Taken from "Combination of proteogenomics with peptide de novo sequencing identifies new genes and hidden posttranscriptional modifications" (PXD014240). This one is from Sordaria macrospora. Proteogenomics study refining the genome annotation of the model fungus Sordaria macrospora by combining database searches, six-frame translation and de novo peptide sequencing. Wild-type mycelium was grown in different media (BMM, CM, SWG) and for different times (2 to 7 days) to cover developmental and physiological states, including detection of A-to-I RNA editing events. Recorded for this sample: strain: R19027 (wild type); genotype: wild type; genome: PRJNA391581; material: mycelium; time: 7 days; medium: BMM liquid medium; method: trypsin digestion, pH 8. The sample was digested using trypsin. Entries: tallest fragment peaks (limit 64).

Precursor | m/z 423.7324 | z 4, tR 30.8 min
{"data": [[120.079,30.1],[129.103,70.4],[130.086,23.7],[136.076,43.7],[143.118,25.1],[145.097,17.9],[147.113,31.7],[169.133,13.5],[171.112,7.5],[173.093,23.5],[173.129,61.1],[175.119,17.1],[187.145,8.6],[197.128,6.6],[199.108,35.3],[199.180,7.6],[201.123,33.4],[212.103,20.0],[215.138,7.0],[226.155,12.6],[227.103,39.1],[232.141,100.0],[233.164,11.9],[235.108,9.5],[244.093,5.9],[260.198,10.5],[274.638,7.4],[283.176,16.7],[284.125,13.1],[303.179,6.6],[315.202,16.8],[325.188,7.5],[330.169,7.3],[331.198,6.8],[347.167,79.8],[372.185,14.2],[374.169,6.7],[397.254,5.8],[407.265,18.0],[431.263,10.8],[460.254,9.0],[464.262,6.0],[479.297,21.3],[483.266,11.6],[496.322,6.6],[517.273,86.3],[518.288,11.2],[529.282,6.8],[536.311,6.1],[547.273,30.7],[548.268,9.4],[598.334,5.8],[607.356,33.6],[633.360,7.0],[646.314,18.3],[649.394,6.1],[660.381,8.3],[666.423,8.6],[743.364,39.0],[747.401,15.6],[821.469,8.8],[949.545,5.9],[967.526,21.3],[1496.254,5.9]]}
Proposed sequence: ATGIGPKPVQPEGLN(+0.98)GR
Assignment confidence: 99%
Formula: C73H122N22O24
Bonds covered: 8 of 16
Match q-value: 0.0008
Protein match: Uncharacterized protein (SMACR_03183, A0A8S8ZYU0)
Species: Sordaria macrospora
Order not shown by the fragments: A1-T2, G3-Q10
Fragment annotation: 175.12 (y1), 232.14 (y2), 347.17 (y3), 460.25 (y4), 517.27 (y5), 646.31 (y6), 743.36 (y7), 372.19 (y7 2+), 173.09 (b2), 949.55 (b10), 212.10 (b3-H2O), 325.19 (b4-H2O), 607.36 (b7-H2O), 145.10 (a2), 283.18 (int. GPK), 284.13 (int. PEG)